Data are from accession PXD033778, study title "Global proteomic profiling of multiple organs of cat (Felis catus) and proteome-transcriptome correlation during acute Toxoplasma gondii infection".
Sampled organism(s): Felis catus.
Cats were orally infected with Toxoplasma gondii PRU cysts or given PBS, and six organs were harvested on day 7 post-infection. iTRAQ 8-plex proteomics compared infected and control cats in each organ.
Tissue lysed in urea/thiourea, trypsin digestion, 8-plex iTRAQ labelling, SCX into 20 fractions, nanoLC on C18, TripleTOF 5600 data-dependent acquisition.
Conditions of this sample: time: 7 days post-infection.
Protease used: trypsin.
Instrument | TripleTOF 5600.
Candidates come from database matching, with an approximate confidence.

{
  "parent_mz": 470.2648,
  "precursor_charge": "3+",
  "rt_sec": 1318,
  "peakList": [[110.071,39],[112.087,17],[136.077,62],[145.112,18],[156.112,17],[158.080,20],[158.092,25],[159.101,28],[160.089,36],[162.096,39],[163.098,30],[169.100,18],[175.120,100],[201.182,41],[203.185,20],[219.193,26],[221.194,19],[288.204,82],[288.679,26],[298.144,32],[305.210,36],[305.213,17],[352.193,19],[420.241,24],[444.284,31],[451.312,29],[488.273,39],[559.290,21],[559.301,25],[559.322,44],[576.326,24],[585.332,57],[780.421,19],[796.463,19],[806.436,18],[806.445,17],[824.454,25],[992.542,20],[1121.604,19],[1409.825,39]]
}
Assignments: 175.12: y1 | 288.20: y2 | 585.33: y5 | 559.32: b2-NH3 | 488.27: y4 | 288.68: b2++ | 824.45: b4 | 158.09: y1-NH3 | 992.54: b6 | 796.46: a4 | 1121.60: b7 | 305.21: cleaved tag | 112.09: Imm-R-NH3 | 806.45: b4-H2O
Proposed peptide: (+304.21)-RDFTPAELR, 0.99
PTMs: an iTRAQ 8-plex tag on the N-terminus; Explained intensity: 41%; Source protein: Membrane-associated progesterone receptor component 1 (PGRMC1, A0ABI7VWR1); Neutral mass: 1407.773 Da